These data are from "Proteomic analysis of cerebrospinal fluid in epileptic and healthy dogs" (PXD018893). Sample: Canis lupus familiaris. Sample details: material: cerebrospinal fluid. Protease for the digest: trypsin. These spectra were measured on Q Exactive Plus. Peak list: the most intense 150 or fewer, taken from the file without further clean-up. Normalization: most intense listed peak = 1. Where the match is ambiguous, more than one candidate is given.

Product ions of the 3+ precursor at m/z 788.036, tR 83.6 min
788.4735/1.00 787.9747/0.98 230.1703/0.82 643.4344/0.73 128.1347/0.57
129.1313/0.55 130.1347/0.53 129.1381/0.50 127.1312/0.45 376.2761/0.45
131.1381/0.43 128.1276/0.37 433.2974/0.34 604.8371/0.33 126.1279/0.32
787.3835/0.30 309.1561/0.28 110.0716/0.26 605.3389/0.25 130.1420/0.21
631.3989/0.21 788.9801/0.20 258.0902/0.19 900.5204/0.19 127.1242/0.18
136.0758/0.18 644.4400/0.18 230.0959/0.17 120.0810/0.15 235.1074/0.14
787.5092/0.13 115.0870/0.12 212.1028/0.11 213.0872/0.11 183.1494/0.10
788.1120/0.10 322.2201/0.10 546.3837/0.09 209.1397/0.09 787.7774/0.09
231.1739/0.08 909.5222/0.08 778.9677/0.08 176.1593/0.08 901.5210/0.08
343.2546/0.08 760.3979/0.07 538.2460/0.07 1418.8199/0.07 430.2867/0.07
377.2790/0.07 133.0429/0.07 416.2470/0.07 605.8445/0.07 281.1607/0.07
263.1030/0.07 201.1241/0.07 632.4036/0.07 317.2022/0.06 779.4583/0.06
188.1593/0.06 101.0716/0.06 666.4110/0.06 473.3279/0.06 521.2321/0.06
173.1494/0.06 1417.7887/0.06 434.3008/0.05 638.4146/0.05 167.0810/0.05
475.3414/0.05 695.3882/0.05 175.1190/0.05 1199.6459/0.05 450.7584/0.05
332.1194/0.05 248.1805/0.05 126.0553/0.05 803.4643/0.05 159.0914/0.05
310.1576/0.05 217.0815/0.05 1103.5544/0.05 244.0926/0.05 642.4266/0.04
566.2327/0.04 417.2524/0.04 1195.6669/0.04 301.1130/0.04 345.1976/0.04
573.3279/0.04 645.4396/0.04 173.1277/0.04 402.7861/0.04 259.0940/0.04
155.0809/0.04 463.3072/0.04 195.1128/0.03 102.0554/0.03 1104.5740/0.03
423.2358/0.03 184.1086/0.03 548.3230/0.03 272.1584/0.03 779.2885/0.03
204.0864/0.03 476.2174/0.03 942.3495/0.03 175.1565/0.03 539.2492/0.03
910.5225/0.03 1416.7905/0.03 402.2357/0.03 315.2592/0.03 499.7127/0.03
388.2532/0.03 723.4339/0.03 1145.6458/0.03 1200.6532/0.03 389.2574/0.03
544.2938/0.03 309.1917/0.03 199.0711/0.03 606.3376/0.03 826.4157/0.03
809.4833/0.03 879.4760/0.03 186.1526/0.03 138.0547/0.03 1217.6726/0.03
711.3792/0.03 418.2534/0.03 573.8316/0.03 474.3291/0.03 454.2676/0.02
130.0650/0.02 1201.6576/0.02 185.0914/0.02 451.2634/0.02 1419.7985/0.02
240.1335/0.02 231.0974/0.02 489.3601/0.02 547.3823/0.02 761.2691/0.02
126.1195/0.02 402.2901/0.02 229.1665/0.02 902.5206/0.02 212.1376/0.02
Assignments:
101.0716  Imm-Q
102.0554  Imm-E
120.0810  Imm-F
126.1195  reporter ion
126.1279  reporter ion
127.1242  reporter ion
127.1312  reporter ion
128.1276  reporter ion
128.1347  reporter ion
129.1313  reporter ion
129.1381  reporter ion
130.1347  reporter ion
130.1420  reporter ion
131.1381  reporter ion
133.0429  Imm-C(cam)
136.0758  Imm-Y
230.1703  intact tag
231.1739  intact tag 13C
235.1074  a(2)
263.1030  b(2)
301.1130  internal DQG
309.1561  internal PPN
310.1576  internal PPN 13C
322.2201  y(4)^2+
376.2761  y(1)
377.2790  y(1) 13C
402.2357  y(5)^2+
433.2974  y(2)
434.3008  y(2) 13C
450.7584  y(6)^2+
451.2634  y(6)^2+ 13C
521.2321  internal PDPPN
546.3837  y(3)
547.3823  y(3) 13C
604.8371  y(9)^2+
605.3389  y(9)^2+ 13C
605.8445  y(9)^2+ 13C2
643.4344  y(4)
644.4400  y(4) 13C
645.4396  y(4) 13C2
761.2691  b(7)-H2O
779.2885  b(7)
803.4643  y(5)
900.5204  y(6)
901.5210  y(6) 13C
902.5206  y(6) 13C2
942.3495  b(8)
Call: DFSEDQGYPDPPNPC(+57.02)PIGK(+229.16)
Conf.: secure, 99%
Not ruled out: none
PTMs: carbamidomethylation on C15 and a TMT 6/10/11-plex tag on K19
Elemental formula: C101[13C]4H153N24[15N]O35S
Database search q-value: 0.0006
Order taken from the database: D1-F2, S3-G7, P9-D10, P11-N13